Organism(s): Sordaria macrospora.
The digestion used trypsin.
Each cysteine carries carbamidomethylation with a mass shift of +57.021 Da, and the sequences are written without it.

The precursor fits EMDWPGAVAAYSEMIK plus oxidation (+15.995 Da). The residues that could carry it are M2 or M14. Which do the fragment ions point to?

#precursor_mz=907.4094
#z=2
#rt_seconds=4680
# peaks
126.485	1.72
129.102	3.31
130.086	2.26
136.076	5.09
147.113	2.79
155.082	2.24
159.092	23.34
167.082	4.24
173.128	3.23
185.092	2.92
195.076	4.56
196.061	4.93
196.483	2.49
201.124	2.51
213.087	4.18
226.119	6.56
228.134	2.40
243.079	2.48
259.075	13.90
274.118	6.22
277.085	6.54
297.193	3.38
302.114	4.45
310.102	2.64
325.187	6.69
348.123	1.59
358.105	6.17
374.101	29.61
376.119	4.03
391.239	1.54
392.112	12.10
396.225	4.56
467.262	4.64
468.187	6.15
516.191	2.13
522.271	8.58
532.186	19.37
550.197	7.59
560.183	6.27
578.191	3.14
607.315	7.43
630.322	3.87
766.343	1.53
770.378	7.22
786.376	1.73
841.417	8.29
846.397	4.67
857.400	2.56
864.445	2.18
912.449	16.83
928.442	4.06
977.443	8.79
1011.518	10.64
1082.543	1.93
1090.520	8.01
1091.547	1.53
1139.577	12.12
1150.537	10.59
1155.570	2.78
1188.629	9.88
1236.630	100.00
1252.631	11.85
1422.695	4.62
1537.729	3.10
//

site: M2 | peptide: EM[Oxidation]DWPGAVAAYSEMIK. y8 at 912.449, y11 at 1139.577 and y12 at 1236.630: consistent with M2, not with M14.

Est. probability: 0.99
Fragment annotation:
129.102 y1-18
130.086 y1-17
136.076 immonium Y
147.113 y1
155.082 int(PG)
159.092 immonium W
213.087 b2-64
226.119 int(PGA)
228.134 int(GAV)
259.075 b2-18
274.118 int(DW-28)
277.085 b2
302.114 int(DW)
325.187 int(PGAV)
348.123 int(SEM)
374.101 b3-18
391.239 y3
392.112 b3
396.225 int(PGAVA)
467.262 int(PGAVAA)
550.197 a4
560.183 b4-18
578.191 b4
607.315 y5
770.378 y6
841.417 y7
912.449 y8
1011.518 y9
1082.543 y10
1139.577 y11
1236.630 y12
1422.695 y13
1537.729 y14